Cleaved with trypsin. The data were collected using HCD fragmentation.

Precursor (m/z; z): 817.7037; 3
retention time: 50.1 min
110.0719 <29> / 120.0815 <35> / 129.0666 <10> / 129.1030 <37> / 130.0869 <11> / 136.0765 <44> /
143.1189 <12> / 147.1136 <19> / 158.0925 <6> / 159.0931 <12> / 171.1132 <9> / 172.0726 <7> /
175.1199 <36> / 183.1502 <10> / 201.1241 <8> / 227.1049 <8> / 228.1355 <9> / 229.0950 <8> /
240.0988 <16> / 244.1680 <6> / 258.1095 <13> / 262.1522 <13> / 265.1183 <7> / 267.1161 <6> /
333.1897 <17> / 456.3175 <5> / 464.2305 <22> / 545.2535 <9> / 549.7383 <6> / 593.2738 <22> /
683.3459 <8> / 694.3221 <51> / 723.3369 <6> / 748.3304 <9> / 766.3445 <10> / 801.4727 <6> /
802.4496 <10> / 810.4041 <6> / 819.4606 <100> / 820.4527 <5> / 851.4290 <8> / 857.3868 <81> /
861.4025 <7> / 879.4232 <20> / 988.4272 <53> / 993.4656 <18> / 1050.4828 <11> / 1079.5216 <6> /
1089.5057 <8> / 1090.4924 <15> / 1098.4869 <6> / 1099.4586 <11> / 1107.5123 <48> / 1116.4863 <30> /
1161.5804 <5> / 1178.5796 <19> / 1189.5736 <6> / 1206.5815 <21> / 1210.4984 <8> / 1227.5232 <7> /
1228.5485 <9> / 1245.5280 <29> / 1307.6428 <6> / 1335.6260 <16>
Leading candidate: EYRDTTLNGGVEQMYTEMASR (99%)
Modified residues: none
Formula: C101H159N29O38S2
Calculated monoisotopic mass: 2450.0842 Da
Intensity explained: 64%
Cleavages seen: 15 of 20
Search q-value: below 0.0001
Ion assignments: 136.08 -> Y immonium; 158.09 -> y(1)-NH3+; 172.07 -> internal NG; 175.12 -> y(1)+; 228.14 -> internal LN; 229.10 -> internal NGG; 240.10 -> internal EQ-H2O; 258.11 -> internal EQ; 262.15 -> y(2)+; 265.12 -> a(2)+; 333.19 -> y(3)+; 464.23 -> y(4)+; 545.25 -> b(10)-H2O++; 549.74 -> y(9)-H2O++; 593.27 -> y(5)+; 694.32 -> y(6)+; 723.34 -> b(13)-H2O++; 748.33 -> b(6)-H2O+; 766.34 -> b(6)+; 851.43 -> a(7)+; 857.39 -> y(7)+; 879.42 -> b(7)+; 988.43 -> y(8)+; 993.47 -> b(8)+; 1050.48 -> b(9)+; 1079.52 -> a(10)+; 1089.51 -> b(10)-H2O+; 1090.49 -> b(10)-NH3+; 1099.46 -> y(9)-NH3+; 1107.51 -> b(10)+; 1116.49 -> y(9)+; 1178.58 -> a(11)+; 1206.58 -> b(11)+; 1227.52 -> y(10)-H2O+; 1245.53 -> y(10)+; 1335.63 -> b(12)+